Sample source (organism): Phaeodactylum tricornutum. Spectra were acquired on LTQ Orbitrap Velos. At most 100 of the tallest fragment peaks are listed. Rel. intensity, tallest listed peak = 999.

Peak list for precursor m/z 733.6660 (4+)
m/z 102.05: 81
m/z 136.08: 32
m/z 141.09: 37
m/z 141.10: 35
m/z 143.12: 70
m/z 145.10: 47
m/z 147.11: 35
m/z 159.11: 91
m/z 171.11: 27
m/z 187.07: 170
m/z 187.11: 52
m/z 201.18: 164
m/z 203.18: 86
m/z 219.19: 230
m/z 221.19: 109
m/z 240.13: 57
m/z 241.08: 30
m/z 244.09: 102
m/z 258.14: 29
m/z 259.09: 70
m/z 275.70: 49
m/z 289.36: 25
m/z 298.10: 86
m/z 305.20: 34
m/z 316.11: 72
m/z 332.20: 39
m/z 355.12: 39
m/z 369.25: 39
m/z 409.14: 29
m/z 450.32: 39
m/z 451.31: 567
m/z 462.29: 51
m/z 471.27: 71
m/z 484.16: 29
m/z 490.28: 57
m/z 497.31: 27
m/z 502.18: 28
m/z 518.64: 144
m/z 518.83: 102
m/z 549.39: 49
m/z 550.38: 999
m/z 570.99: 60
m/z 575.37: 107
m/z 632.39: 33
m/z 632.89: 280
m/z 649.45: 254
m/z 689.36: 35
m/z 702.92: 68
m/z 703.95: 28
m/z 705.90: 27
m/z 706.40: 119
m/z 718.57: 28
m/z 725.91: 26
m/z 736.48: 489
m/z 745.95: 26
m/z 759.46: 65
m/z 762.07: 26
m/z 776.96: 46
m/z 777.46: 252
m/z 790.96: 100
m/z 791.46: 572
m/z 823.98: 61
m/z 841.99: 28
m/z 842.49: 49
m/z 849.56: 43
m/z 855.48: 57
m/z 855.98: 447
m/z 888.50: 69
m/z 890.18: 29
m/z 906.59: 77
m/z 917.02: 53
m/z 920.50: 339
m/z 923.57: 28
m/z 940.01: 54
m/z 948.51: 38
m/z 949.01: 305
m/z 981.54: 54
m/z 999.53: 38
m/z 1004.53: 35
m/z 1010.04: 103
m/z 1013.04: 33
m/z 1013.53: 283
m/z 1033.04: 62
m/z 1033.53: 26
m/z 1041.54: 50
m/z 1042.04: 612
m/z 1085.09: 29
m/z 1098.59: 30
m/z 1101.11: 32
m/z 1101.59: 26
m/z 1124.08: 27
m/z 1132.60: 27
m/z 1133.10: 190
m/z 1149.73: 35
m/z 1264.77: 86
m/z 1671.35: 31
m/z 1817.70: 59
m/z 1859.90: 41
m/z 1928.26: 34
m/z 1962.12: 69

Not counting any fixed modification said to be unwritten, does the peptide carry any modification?
Yes - an iTRAQ 8-plex tag on the N-terminus, an iTRAQ 8-plex tag on K1, oxidation on M7 and an iTRAQ 8-plex tag on K19.

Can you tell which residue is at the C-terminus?
That is lysine (K).

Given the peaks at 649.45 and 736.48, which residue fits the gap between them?
With a residue mass of 87.03, serine (S) matches the gap of 87.03.

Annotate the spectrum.
y1 +K[iTRAQ8plex] at 451.31 | y2 +V at 550.38 | y2 2+ at 275.70 | y3 +V at 649.45 | y4 +S at 736.48 | y5 +L at 849.56 | y6 +G at 906.59 | y15 2+ at 948.51 | b1 2+ +[iTRAQ8plex]-K[iTRAQ8plex] at 369.25 | b3 +GE at 923.57 | b3 2+ at 462.29 | b4 2+ +L at 518.83 | b5 +L at 1149.73 | b5 2+ at 575.37 | b6 +D at 1264.77 | b6 2+ at 632.89 | b7 2+ +M[Oxidation] at 706.40 | b9 2+ +GI at 791.46 | b10 2+ +E at 855.98 | b11 2+ +E at 920.50 | b12 2+ +G at 949.01 | b13 2+ +E at 1013.53 | b14 2+ +G at 1042.04 | b15 2+ +L at 1098.59 | b8-H2O 2+ at 725.91 | b12-H2O 2+ at 940.01 | b13-H2O 2+ at 1004.53 | b14-H2O 2+ at 1033.04 | b14-NH3 2+ at 1033.53 | b16-H2O 2+ at 1133.10 | internal GI-CO at 143.12 | internal SV-CO at 159.11 | internal GI at 171.11 | internal GE at 187.07 | internal SV at 187.11 | internal GLS-H2O at 240.13 | internal EE-H2O at 241.08 | internal GEG at 244.09 | internal GLS at 258.14 | internal EE at 259.09 | internal EEG-H2O at 298.10 | internal EEG at 316.11 | immonium E at 102.05

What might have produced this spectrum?
  [iTRAQ8plex]-K[iTRAQ8plex]GELLDM[Oxidation]GIEEGEGLSVVK[iTRAQ8plex] (prob. 99%)

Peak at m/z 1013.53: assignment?
m/z 1013.53 = b13 2+; the first 13 residues (KGELLDMGIEEGE), charge 2+.

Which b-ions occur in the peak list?
b1, b3, b4, b5, b6, b7, b9, b10, b11, b12, b13, b14 and b15.

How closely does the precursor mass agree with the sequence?
By calculation the m/z is 733.6673, which means an error of -1.8 ppm.

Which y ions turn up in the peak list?
y1, y2, y3, y4, y5, y6 and y15.